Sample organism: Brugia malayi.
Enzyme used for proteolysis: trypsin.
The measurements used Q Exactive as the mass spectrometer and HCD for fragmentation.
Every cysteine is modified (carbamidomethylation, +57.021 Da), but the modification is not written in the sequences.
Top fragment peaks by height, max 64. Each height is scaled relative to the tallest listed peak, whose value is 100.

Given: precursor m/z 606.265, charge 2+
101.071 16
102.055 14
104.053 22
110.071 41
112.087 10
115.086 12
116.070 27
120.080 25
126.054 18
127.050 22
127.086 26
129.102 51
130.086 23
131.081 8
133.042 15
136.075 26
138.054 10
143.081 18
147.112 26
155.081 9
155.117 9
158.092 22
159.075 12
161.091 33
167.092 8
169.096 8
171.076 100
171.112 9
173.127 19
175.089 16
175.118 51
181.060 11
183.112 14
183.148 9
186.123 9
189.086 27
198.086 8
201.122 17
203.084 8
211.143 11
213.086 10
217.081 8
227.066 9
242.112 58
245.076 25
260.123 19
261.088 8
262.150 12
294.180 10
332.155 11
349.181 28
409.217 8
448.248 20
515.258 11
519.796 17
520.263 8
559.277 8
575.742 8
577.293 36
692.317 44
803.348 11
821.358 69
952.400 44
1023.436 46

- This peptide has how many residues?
  11 residues in total.

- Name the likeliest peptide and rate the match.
  TSAMEDEVSSR (confidence 0.99)

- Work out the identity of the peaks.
  171.076 -> b2-H2O, 821.358 -> y7, 242.112 -> b3-H2O, 175.118 -> y1, 1023.436 -> y9, 952.400 -> y8, 692.317 -> y6, 577.293 -> y5, 161.091 -> a2, 349.181 -> y3, 189.086 -> b2, 245.076 -> internal-ED, 104.053 -> imm(M), 158.092 -> y1-NH3, 448.248 -> y4, 260.123 -> b3, 175.089 -> internal-AM-CO, 102.055 -> imm(E), 262.150 -> y2, 159.075 -> internal-SA, 332.155 -> y3-NH3, 803.348 -> y7-H2O, 112.087 -> imm(R-NH3), 227.066 -> internal-ED-H2O, 203.084 -> internal-AM, 217.081 -> internal-ED-CO, 559.277 -> y5-H2O, 131.081 -> internal-SA-CO, 261.088 -> internal-ME

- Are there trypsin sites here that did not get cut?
  No site was missed.